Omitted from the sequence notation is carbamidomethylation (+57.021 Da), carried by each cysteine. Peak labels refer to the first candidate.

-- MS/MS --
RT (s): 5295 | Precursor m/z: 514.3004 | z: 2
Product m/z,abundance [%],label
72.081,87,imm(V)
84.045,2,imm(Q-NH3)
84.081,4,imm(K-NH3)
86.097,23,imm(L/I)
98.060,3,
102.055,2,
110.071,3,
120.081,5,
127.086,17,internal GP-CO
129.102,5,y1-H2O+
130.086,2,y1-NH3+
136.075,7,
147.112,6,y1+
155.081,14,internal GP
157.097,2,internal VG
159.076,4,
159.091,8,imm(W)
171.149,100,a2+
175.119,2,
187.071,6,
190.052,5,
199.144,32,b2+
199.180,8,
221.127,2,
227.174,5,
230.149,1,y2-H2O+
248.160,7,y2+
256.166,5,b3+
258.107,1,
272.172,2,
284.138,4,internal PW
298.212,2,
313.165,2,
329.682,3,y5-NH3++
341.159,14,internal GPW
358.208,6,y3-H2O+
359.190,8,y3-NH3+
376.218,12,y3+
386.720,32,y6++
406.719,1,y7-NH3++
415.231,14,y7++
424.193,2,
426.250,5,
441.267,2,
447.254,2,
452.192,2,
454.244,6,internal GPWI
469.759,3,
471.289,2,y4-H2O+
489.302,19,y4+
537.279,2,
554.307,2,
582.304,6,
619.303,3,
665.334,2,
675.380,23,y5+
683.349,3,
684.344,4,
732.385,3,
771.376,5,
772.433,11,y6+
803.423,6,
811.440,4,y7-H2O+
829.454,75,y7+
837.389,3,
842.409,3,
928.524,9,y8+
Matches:
* VVGPWIQTK [secure]
PTMs: none | Molecular formula: C49H78N12O12 | Calculated mass: 1026.5862 Da | Mass error: +0.0 ppm | Bond coverage: 8 of 8 | Measured neutral mass: 1026.586 Da | Cleavage: one end was not made by the enzyme | Order taken from the database: none

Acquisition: Species: Homo sapiens. Recorded for this sample: strain: MiaPaCa-2; material: cell lysate immunoprecipitate; genotype: Flag-NUPR1 overexpression; treatment: glucose starvation; time: 24 h; extract: anti-Flag immunoprecipitation. Enzyme: trypsin. Precursors were fragmented using HCD; instrument: Q Exactive Plus.